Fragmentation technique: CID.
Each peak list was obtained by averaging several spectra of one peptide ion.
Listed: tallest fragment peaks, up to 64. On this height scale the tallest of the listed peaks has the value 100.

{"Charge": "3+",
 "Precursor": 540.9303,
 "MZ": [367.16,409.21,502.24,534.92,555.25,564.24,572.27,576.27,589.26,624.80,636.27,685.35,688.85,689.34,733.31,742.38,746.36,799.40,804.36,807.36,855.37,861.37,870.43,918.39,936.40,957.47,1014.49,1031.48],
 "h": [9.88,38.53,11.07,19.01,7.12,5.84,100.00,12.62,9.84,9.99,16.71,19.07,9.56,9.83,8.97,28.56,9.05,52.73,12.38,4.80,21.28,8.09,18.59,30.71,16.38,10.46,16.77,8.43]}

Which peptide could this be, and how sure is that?
1. EDKPHGSAGGLYSFR, 0.99

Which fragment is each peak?
572.27 = y4 | 799.40 = y7 | 409.21 = y3 | 918.39 = b10-H2O | 742.38 = y6 | 685.35 = y5 | 534.92 = precursor-H2O+++ | 870.43 = y8 | 1014.49 = y10 | 936.40 = b10 | 576.27 = y11++ | 957.47 = y9 | 624.80 = y12++ | 367.16 = b7-H2O++ | 589.26 = b5-H2O | 689.34 = y13++ 13C | 688.85 = y13++ | 746.36 = y14++ | 733.31 = b7-H2O | 1031.48 = b11-H2O | 861.37 = b9-H2O | 555.25 = y4-NH3

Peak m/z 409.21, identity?
You are looking at y3 at m/z 409.21, which corresponds to the last 3 residues (SFR), charge 1+.

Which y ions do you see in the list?
y3, y4, y5, y6, y7, y8, y9, y10, y11, y12, y13 and y14.

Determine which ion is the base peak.
m/z: 572.27 | Ion: y4 | Description: the last 4 residues (YSFR), charge 1+

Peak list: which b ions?
b10.